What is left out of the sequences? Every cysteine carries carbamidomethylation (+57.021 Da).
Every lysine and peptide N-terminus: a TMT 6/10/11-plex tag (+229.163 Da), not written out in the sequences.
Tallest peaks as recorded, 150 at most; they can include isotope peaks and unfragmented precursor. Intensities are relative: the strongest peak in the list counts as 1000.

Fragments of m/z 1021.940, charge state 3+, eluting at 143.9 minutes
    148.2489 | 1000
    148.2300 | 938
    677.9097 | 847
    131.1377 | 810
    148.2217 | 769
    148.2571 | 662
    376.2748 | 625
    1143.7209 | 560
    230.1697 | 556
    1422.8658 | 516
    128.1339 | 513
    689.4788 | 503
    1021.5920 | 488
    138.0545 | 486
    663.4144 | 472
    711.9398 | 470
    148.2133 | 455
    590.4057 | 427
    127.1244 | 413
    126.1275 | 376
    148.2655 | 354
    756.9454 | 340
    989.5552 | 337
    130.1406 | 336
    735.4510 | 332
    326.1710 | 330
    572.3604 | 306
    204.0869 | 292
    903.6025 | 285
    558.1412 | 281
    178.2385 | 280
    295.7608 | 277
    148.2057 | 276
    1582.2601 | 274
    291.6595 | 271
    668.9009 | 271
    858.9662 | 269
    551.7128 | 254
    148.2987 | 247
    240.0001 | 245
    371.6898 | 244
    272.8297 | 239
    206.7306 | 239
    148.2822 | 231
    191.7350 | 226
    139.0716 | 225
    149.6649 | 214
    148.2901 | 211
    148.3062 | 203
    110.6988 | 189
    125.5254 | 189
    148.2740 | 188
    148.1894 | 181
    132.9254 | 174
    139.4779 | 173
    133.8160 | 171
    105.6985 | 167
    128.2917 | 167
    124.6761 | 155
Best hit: VKEISQPNWTPPPEVTLVLTK
Probability: 90%
Chemical formula: C134[13C]12H238N29[15N]3O38
Calculated mass: 3062.7988 Da
Bonds covered: 8 of 20
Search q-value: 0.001
Source protein: Protein disulfide-isomerase (PDIA4, A0ABI8A4T8)
Protein positions: 314-334
Species: Felis catus
Order not shown by the fragments: V1-Q6, P7-N8, W9-T10, P12-V15, T16-L17, L19-T20
Fragment assignments: 126.1275 = reporter ion | 127.1244 = reporter ion | 128.1339 = reporter ion | 130.1406 = reporter ion | 131.1377 = reporter ion | 230.1697 = whole tag | 326.1710 = int. PEV | 376.2748 = y1 | 572.3604 = b6++ | 590.4057 = y3 | 663.4144 = y10++ | 668.9009 = b8-H2O++ | 677.9097 = b8++ | 689.4788 = y4 | 711.9398 = y11++ | 903.6025 = y6 | 1143.7209 = b6 | 1422.8658 = y11

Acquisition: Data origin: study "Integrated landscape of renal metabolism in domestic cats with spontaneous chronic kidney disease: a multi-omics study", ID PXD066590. The sample under study is from Felis catus. Sample details: material: kidney cortex. Digestion: trypsin. Acquired on Orbitrap Fusion Lumos.